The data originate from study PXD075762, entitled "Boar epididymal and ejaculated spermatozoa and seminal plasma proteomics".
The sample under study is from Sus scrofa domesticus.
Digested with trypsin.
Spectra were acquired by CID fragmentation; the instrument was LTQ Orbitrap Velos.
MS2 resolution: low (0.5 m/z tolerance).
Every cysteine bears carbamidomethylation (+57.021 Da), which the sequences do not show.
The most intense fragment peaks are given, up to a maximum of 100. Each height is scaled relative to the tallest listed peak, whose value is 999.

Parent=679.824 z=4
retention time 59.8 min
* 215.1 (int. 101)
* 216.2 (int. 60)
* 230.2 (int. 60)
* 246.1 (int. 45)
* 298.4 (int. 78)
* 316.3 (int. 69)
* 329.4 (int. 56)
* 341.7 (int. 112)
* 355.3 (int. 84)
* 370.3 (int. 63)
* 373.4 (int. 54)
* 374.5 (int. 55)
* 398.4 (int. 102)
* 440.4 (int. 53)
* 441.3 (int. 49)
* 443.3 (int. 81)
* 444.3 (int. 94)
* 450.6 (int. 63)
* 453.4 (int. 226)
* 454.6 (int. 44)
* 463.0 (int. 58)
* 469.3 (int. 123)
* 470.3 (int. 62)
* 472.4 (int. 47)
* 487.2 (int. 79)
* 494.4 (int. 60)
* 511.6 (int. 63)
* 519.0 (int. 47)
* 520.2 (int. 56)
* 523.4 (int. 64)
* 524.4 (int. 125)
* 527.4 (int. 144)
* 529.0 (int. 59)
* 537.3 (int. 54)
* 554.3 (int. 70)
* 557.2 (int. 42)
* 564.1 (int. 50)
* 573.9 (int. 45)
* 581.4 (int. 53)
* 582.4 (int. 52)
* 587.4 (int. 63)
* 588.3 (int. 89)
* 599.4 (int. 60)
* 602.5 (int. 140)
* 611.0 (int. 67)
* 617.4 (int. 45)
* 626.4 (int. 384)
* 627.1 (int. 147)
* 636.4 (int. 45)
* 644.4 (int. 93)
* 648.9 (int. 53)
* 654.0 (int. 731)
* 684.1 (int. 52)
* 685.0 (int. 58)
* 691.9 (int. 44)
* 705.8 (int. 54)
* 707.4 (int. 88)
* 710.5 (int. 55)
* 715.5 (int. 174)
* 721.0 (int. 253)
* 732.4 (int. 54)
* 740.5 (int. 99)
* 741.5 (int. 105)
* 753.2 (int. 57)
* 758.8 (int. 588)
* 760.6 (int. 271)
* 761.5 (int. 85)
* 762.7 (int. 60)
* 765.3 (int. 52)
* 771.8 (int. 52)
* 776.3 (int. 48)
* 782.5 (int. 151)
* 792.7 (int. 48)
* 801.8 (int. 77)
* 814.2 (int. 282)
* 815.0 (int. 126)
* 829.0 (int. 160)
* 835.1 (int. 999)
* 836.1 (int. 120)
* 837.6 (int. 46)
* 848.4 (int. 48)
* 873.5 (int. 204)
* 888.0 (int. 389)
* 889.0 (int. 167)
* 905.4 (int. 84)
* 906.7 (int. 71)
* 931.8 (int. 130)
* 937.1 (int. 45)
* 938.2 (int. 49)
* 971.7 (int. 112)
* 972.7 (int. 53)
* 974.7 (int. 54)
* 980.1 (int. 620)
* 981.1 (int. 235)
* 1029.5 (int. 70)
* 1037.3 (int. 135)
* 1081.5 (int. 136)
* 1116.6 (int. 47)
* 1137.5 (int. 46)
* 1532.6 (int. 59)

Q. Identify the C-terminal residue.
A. It is arginine (R).

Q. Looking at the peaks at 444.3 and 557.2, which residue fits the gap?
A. The gap equals 112.9 and corresponds to leucine or isoleucine (L/I), which has a residue mass of 113.1.

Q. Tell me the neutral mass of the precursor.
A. With 1.00728 as the proton mass, (m/z − 1.00728) × 4 = 2715.267 Da.

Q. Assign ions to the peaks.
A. 524.4 y8(2+); 602.5 y10(2+) +GV; 888.0 y14(2+); 931.8 y15(2+) +S; 980.1 y16(2+) +P; 654.0 y16(3+); 1037.3 y17(2+) +N; 721.0 y18(3+) +S; 758.8 y19(3+) +L; 782.5 y20(3+) +A; 215.1 b2 +DV; 316.3 b3 +T; 373.4 b4 +G; 444.3 b5 +A; 557.2 b6 +L; 644.4 b7 +S; 1029.5 y8-H2O; 355.3 b4-H2O; 626.4 b7-H2O; 835.1 y22(3+) or b16(2+)

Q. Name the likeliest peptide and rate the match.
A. DVTGALSNPSFFNYGVESHEAYRR - high

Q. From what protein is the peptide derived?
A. Flavodoxin-like fold domain-containing protein (A0A8D0TTN3), residues 55 to 78; number of other genes with the same peptide: 9.

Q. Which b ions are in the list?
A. b2, b3, b4, b5, b6 and b7.

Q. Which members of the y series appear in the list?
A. y8, y10, y14, y15, y16, y17, y18, y19 and y20.